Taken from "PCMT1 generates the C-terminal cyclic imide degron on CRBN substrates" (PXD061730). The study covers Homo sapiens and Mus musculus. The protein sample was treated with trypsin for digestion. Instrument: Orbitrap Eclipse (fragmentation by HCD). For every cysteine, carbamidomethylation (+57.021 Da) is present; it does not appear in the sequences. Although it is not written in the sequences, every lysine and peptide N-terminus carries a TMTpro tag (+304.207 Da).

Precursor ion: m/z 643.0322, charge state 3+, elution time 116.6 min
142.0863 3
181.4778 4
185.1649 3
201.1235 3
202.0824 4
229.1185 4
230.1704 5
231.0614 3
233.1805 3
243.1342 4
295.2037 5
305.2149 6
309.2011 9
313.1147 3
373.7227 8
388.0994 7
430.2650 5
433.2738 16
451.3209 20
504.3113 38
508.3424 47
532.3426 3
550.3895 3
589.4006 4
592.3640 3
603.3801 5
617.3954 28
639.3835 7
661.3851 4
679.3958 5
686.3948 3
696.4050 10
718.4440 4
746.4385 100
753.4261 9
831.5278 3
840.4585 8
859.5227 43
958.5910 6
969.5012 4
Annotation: 451.3209 y1; 508.3424 y2; 639.3835 y3; 696.4050 y4; 753.4261 y5; 840.4585 y6; 969.5012 y7; 433.2738 b1; 504.3113 b2; 617.3954 b3; 746.4385 b4; 859.5227 b5; 958.5910 b6; 589.4006 a3; 718.4440 a4; 831.5278 a5; 201.1235 internal-VE-CO; 202.0824 internal-SGG; 229.1185 internal-VE; 243.1342 internal-IE; 305.2149 cleaved tag
Ranked matches: {"QAIELVESGGMGK": 0.99}
Modifications: only the fixed ones
Matched intensity: 81%
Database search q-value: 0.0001